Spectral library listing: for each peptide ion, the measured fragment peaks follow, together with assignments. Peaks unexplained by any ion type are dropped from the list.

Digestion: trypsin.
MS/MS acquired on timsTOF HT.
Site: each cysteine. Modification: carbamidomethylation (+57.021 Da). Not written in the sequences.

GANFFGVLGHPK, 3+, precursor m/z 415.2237
[
226.155 ; intensité 7 (y2-H2O),
438.248 ; intensité 22 (y4),
501.278 ; intensité 8 (y9++),
551.324 ; intensité 26 (y5),
577.234 ; intensité 10 (b6-NH3),
650.398 ; intensité 7 (y6),
707.420 ; intensité 100 (y7),
854.492 ; intensité 21 (y8)
]
Confidence: near certain